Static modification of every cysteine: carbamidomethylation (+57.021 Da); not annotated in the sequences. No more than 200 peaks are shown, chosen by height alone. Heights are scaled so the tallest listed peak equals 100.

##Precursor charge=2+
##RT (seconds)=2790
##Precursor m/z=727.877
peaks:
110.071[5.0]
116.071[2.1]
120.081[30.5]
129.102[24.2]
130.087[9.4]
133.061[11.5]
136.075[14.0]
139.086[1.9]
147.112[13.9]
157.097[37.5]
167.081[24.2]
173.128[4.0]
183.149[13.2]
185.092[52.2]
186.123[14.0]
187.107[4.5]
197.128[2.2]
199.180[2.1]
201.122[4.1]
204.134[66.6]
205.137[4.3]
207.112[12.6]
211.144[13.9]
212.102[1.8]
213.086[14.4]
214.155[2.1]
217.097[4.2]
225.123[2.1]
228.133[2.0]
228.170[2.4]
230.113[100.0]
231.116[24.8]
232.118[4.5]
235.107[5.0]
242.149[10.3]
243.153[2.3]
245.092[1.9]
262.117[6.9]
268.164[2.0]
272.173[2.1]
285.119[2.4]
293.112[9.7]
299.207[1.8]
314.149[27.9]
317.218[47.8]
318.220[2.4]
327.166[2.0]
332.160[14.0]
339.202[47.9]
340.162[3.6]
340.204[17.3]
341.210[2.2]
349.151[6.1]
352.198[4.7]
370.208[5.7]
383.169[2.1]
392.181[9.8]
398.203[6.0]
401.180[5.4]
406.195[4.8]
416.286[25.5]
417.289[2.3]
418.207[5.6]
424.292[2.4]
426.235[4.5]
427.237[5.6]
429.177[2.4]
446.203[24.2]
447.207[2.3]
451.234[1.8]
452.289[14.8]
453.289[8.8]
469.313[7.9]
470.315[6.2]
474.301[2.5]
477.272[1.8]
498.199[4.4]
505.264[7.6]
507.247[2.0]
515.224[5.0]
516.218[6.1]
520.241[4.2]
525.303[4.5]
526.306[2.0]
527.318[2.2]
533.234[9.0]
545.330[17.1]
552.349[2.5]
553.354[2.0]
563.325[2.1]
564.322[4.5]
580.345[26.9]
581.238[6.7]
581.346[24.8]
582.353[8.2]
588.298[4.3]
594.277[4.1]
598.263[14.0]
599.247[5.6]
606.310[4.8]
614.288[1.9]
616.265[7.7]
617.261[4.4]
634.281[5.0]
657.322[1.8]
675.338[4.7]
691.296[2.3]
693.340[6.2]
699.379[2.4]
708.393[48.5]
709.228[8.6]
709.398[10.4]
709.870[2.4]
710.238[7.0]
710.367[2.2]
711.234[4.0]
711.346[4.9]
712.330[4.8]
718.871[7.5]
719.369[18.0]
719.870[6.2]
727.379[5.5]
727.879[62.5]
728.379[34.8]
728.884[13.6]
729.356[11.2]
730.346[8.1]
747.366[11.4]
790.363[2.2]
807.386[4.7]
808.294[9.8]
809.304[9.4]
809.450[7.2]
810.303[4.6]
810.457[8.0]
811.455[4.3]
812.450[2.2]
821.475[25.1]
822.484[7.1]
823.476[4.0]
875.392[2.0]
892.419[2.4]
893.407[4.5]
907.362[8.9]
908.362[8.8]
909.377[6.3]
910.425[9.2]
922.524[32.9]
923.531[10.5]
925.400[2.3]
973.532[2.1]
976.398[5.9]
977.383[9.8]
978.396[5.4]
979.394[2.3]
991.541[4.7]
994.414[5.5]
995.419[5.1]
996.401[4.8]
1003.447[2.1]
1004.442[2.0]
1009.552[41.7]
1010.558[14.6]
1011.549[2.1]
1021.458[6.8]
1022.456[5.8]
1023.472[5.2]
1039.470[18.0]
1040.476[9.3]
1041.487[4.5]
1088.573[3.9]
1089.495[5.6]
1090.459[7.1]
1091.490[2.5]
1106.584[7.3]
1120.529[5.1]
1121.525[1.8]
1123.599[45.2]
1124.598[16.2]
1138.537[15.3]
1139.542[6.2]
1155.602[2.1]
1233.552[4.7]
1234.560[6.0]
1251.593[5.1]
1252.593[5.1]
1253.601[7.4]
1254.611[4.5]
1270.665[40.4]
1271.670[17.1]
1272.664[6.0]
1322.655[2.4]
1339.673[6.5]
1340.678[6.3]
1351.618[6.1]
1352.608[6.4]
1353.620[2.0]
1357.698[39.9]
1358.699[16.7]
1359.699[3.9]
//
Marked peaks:
ion	m/z
y1 +K	147.112
y2 +G	204.134
y3 +I	317.218
y4 +V	416.286
y5 +E	545.330
y6 +Y	708.393
y7 +I	821.475
y8 +T	922.524
y9 +S	1009.552
y10 +N	1123.599
y11 +F	1270.665
y12 +S	1357.698
b2 +PS	185.092
b3 +F	332.160
b4 +N	446.203
b5 +S	533.234
b6 +T	634.281
b7 +I	747.366
b8 +Y	910.425
b9 +E	1039.470
b10 +V	1138.537
y1-H2O	129.102
y1-NH3	130.087
y2-H2O	186.123
y2-NH3	187.107
y3-H2O	299.207
y5-H2O	527.318
y9-H2O	991.541
b2-H2O	167.081
b3-H2O	314.149
b4-NH3	429.177
b5-H2O	515.224
b6-H2O	616.265
b7-NH3	730.346
b8-H2O	892.419
b8-NH3	893.407
b9-H2O	1021.458
b10-H2O	1120.529
a2	157.097
a4	418.207
precursor-H2O++	718.871
precursor-NH3++	719.369
precursor++	727.879
int. SF-CO	207.112
int. SF-H2O	217.097
int. SF	235.107
int. FN	262.117
int. YE	293.112
int. SFN	349.151
int. YEV	392.181
int. IYE	406.195
int. IYEV	505.264
int. TIYE	507.247
immonium F	120.081
immonium Y	136.075
y2 iso1	205.137
y3 iso1	318.220
y4 iso1	417.289
b4 iso1	447.207
y6 iso1	709.398
precursor-NH3++ iso1	719.870
precursor++ iso1	728.379
precursor++ iso2	728.884
y7 iso1	822.484
y8 iso1	923.531
y9 iso1	1010.558
b9-H2O iso1	1022.456
b9 iso1	1040.476
b9 iso2	1041.487
b10-H2O iso1	1121.525
y10 iso1	1124.598
b10 iso1	1139.542
y11 iso1	1271.670
y11 iso2	1272.664
y12 iso1	1358.699
y12 iso2	1359.699
Match: PSFNSTIYEVIGK (confident, 99%)
Chemical formula: C67H103N15O21; Monoisotopic mass: 1453.7453 Da; Matched intensity: 59%; Protein match: Natural killer cell receptor 2B4 (CD244, Q9BZW8)

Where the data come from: Organism: Homo sapiens. Fragmented by HCD.